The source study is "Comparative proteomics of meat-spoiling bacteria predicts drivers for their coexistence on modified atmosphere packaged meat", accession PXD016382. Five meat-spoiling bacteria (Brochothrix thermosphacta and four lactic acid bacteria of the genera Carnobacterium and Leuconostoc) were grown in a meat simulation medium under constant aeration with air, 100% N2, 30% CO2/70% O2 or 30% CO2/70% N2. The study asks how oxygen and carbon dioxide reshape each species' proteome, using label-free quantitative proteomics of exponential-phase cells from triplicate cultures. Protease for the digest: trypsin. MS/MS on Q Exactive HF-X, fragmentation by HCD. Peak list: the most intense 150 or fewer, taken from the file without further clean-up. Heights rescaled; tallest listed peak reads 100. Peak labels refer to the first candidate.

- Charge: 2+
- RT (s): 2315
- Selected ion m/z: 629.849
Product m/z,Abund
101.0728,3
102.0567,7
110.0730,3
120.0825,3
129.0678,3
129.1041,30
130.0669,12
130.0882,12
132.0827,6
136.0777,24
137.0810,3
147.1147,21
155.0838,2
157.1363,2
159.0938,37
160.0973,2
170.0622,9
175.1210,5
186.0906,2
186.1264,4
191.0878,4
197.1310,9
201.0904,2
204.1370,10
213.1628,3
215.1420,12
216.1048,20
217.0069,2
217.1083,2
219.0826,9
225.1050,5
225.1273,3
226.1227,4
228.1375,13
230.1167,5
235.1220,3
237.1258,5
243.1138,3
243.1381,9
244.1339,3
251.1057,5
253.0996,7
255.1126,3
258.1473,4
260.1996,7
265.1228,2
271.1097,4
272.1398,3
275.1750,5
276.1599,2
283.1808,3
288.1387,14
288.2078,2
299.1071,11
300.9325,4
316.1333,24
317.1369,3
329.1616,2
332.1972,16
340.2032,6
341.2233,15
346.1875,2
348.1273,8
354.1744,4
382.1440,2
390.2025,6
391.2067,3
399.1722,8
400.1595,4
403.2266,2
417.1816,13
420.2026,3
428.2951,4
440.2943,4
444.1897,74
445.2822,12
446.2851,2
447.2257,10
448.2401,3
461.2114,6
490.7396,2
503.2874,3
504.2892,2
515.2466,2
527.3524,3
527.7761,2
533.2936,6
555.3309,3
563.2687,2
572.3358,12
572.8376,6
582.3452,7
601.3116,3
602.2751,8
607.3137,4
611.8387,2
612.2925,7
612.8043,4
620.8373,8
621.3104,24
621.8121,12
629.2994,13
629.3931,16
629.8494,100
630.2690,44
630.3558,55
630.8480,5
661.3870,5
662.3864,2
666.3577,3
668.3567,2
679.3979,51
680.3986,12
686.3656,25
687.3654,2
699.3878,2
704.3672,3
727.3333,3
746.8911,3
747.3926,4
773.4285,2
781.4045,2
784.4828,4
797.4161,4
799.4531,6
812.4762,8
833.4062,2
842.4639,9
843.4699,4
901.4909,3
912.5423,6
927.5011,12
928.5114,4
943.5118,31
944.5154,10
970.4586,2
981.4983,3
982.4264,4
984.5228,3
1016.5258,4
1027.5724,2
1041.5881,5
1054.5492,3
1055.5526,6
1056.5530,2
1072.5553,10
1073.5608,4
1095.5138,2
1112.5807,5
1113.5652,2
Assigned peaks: {"147.11": "y1 +K", "204.14": "y2 +G", "275.18": "y3 +A", "332.20": "y4 +G", "447.23": "y5 +N(deam)", "704.37": "y8 +SGL", "572.34": "y12²⁺", "272.14": "b2 +DR", "555.33": "b5 +IGI", "699.39": "b7 +SG", "812.48": "b8 +L", "927.50": "b9 +N(deam)", "984.52": "b10 +G", "1055.55": "b11 +A", "1112.58": "b12 +G", "129.10": "y1-H2O", "130.09": "y1-NH3", "186.13": "y2-H2O", "258.15": "y3-NH3", "255.11": "b2-NH3", "784.48": "a8", "1027.57": "a11", "629.85": "prec²⁺", "572.84": "y12²⁺+i", "630.36": "prec²⁺+i", "928.51": "b9+i", "1056.55": "b11+i"}
ID: DRIGISGLN(deam)GAGK [0.99]
Elemental formula: C52H91N17O19 | Calculated mass: 1257.6677 Da | Bonds covered: 9 of 12 | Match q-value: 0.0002